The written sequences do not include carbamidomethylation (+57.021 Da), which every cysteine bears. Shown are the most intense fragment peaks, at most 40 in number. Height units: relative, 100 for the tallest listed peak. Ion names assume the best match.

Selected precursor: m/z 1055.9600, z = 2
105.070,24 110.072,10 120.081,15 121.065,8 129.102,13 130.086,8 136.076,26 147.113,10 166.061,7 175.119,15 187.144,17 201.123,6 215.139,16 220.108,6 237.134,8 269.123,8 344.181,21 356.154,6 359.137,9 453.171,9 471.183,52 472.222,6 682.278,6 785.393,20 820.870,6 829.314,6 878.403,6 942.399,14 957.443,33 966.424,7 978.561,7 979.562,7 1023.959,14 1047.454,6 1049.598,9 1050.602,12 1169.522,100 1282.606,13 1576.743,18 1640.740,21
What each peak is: 175.12 [y1 +R] | 785.39 [y6] | 957.44 [y8 +GD] | 1169.52 [y10 +PD] | 1282.61 [y11 +I] | 1640.74 [y14 +PNM(+15.99)] | 820.87 [y14(2+)] | 269.12 [b3 +PGN] | 356.15 [b4 +S] | 471.18 [b5 +D] | 682.28 [b7 +PN] | 829.31 [b8 +M(+15.99)] | 942.40 [b9 +I] | 1576.74 [y14-64] | 453.17 [b5-18] | 878.40 [b9-64] | 1023.96 [precursor-64(2+)] | 1047.45 [precursor-17(2+)] | 359.14 [int(PNM(+15.99))] | 472.22 [int(PNM(+15.99)I)] | 120.08 [immonium F] | 136.08 [immonium Y]
Match: PGNSDPNM(+15.99)IPDGDFNSYVR [99%]
PTMs: oxidation on M8
Molecular formula: C89H131N25O33S
Precursor error: -0.3 ppm
Measured neutral mass: 2109.905 Da
Order not fixed by the main ion series: P1-N3, P6-N7, P10-D11, G12-D13, F14-V18

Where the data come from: Source species: Homo sapiens. The method of fragmentation was HCD.